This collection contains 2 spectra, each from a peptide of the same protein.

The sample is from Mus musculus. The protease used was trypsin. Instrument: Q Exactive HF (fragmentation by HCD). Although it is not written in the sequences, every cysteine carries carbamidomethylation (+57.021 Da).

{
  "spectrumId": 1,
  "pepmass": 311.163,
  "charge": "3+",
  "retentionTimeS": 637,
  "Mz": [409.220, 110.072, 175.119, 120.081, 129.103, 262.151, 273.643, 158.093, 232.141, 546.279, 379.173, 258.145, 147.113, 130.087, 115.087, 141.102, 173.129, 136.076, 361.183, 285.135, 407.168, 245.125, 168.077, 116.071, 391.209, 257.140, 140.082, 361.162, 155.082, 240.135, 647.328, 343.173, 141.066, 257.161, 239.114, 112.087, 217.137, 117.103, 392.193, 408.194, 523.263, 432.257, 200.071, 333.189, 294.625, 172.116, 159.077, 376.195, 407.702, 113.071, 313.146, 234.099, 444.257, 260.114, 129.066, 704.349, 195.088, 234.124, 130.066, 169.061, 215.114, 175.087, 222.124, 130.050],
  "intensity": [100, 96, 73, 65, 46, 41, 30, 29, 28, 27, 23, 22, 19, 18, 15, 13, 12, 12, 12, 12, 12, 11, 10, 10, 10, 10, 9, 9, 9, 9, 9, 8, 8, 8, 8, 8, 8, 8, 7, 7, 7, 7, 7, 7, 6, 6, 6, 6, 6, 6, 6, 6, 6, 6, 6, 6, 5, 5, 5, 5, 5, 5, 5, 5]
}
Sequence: VQGTHFSR (99%)
Peak labels: 110.07 = H immonium; 112.09 = R-NH3 immonium; 120.08 = F immonium; 141.07 = GT-H2O internal; 158.09 = y1-NH3; 159.08 = GT internal; 175.12 = y1; 239.11 = TH internal; 245.13 = y2-NH3; 257.14 = HF-CO internal; 257.16 = a3; 262.15 = y2; 273.64 = y4 2+; 285.14 = HF internal; 391.21 = y3-H2O; 392.19 = y3-NH3; 407.70 = y7-H2O 2+; 408.19 = y7-NH3 2+; 409.22 = y3; 523.26 = b5; 546.28 = y4; 647.33 = y5; 704.35 = y6

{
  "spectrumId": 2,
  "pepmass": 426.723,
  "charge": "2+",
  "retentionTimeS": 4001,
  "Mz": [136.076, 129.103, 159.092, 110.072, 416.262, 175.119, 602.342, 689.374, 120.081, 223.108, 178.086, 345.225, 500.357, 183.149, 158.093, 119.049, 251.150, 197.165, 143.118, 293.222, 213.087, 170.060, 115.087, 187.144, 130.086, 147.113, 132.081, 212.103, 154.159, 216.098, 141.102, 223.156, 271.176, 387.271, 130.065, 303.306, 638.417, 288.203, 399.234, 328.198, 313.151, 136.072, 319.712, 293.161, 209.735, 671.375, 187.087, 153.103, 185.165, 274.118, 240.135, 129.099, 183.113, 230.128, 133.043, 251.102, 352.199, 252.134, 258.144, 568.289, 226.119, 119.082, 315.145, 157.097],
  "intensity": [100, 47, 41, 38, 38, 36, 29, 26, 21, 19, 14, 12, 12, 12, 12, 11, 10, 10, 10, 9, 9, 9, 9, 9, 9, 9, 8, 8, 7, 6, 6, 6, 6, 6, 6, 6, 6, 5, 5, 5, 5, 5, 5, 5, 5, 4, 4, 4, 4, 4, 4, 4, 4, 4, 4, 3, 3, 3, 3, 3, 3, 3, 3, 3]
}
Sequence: YSWAGLR (99%)
Peak labels: 136.08 = Y immonium; 158.09 = y1-NH3; 159.09 = W immonium; 175.12 = y1; 223.11 = a2; 251.10 = b2; 271.18 = y2-NH3; 274.12 = SW internal; 288.20 = y2; 293.16 = y5-NH3 2+; 315.15 = WAG internal; 328.20 = y3-NH3; 345.23 = y3; 399.23 = y4-NH3; 416.26 = y4; 602.34 = y5; 689.37 = y6

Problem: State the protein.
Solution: Nuclear protein MDM1 (Mdm1, Q9D067).

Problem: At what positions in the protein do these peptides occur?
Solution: YSWAGLR (34-40), VQGTHFSR (351-358).

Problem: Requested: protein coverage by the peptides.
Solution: They cover 2% of the protein, 15 of its 708 residues.